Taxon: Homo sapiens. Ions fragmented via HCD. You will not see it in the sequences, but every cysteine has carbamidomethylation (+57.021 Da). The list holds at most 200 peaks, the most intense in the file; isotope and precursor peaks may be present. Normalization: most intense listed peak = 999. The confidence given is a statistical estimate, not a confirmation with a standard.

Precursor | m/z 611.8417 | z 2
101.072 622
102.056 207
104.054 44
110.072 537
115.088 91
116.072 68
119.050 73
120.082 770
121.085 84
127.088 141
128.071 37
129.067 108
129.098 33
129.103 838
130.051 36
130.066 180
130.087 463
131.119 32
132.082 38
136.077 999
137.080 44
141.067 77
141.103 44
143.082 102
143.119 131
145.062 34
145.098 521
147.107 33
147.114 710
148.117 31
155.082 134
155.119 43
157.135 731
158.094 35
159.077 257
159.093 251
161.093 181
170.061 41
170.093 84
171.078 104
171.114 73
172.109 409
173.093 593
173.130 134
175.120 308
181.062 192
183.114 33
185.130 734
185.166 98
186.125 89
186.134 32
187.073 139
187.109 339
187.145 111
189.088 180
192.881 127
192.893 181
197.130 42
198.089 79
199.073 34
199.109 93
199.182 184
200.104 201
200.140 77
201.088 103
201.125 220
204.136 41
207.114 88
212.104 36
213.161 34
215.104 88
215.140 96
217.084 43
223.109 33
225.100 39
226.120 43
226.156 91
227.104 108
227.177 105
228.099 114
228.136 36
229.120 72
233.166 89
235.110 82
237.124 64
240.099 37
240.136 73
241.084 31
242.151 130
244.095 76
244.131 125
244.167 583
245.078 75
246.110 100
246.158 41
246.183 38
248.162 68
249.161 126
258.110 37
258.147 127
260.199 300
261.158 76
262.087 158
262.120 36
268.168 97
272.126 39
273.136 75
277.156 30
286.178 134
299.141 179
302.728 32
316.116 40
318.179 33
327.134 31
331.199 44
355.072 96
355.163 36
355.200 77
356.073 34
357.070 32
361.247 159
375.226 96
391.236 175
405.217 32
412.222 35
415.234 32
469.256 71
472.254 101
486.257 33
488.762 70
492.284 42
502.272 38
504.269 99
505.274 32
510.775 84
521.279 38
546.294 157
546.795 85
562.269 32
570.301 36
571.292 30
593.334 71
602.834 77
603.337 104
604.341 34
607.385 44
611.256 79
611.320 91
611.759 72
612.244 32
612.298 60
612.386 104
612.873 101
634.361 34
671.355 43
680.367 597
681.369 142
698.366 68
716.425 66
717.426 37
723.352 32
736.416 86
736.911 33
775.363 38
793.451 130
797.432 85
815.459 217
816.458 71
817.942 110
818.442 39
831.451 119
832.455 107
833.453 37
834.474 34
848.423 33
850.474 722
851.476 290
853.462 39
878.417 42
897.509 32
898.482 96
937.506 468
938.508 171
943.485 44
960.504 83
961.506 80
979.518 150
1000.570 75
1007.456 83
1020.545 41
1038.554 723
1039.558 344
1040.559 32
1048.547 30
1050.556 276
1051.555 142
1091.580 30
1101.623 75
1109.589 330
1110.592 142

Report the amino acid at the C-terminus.
Lysine, symbol K.

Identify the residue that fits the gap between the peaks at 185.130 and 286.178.
They sit 101.048 apart, and that matches threonine (T) (residue mass 101.048).

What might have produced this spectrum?
* IATSGISTTFPK (0.99)

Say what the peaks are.
y1 147.114
y2 244.167
y3 391.236
y4 492.284
y5 593.334
y6 680.367
y7 793.451
y8 850.474
y9 937.506
y9++ 469.256
y10 1038.554
y11 1109.589
b2 185.130
b3 286.178
b10 979.518
y1-H2O 129.103
y1-NH3 130.087
y2-H2O 226.156
y10-H2O 1020.545
y10-H2O++ 510.775
y11-H2O 1091.580
y11-H2O++ 546.294
b3-H2O 268.168
b4-H2O 355.200
b5-H2O 412.222
a2 157.135
parent-H2O++ 602.834
int. TSG-H2O 228.099
int. SGI-H2O 240.136
int. TSG 246.110
int. SGI 258.147
immonium F 120.082
immonium F iso1 121.085
y1 iso1 148.117
b2 iso1 186.134
y11-H2O++ iso1 546.795
parent-H2O++ iso1 603.337
y6 iso1 681.369
y8 iso1 851.476
y9 iso1 938.508
y10 iso1 1039.558
y10 iso2 1040.559
y11 iso1 1110.592
Likely interfering peptide: YYTYLIM(+15.99)NK (2+, m/z 612.81): y2 261.158, b2 327.134, y4 521.279, y5 634.361, y6 797.432, y7 898.482